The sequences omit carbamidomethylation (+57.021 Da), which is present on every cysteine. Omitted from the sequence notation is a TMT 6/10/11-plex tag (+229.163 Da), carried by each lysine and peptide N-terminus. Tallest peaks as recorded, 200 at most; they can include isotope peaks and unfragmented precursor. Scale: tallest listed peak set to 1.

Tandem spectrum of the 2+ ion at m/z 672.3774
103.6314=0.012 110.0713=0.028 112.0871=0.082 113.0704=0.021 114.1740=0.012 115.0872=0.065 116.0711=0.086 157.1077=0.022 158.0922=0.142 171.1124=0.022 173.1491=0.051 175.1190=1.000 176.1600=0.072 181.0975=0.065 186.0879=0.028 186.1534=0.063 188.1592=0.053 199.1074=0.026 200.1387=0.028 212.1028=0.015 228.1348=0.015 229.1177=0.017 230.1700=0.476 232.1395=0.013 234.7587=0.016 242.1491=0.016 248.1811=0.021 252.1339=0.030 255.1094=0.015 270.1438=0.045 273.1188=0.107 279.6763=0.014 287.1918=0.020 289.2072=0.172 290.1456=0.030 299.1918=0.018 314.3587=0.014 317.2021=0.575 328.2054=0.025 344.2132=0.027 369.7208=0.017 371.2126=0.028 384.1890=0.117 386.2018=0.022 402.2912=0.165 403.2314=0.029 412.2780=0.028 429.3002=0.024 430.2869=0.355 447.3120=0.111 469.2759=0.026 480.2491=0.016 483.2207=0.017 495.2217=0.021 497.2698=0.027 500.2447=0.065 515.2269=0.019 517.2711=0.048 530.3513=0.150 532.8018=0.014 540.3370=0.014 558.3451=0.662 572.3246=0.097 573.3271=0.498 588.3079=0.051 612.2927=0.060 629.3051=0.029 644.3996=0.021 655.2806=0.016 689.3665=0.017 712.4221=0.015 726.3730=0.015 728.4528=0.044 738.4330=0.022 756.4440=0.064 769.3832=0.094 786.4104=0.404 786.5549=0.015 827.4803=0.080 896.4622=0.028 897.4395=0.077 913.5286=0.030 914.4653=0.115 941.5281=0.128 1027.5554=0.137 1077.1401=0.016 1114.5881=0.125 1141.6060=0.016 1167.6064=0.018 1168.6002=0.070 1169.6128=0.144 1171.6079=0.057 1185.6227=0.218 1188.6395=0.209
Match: SIQPTANLDR
Conf.: firm, 99%
Error: -0.4 ppm; Cleavages seen: 9 of 9; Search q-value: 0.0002; From protein: Protein-tyrosine kinase 2-beta (PTK2B, Q14289); Position in protein: 866-875; Organism: Homo sapiens; Neutral mass: 1342.740 Da; Specificity: one end was not made by the enzyme; Residues the ladder does not order: none
What each peak is: imm R-NH3 (112.09) | y1-H2O (157.11) | y1-NH3 (158.09) | int. PT-CO (171.11) | y1 (175.12) | int. PT-H2O (181.10) | int. AN (186.09) | int. PT (199.11) | int. NL-CO (200.14) | int. NL (228.13) | int. LD (229.12) | whole tag (230.17) | int. IQ (242.15) | int. PTA-H2O (252.13) | int. PTA (270.14) | y2-NH3 (273.12) | a1 (289.21) | y2 (290.15) | b1 (317.20) | int. PTAN (384.19) | y3-NH3 (386.20) | a2 (402.29) | y3 (403.23) | b2-H2O (412.28) | b2 (430.29) | int. PTANL (497.27) | y4-NH3 (500.24) | y4 (517.27) | a3 (530.35) | b3-H2O (540.34) | b3 (558.35) | y5 (588.31) | y6 (689.37) | a5 (728.45) | b5-H2O (738.43) | b5 (756.44) | y7-NH3 (769.38) | y7 (786.41) | b6 (827.48) | y8-H2O (896.46) | y8-NH3 (897.44) | a7 (913.53) | y8 (914.47) | b7 (941.53) | y9 (1027.56)

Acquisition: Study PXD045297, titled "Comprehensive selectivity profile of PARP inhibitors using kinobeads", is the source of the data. The sample was taken from Homo sapiens. The sample: material: lysate mix of HEK293, K-562, HepG2 cells and placenta; method: kinobeads pull-down, TMT labelled. The proteins had been digested by trypsin.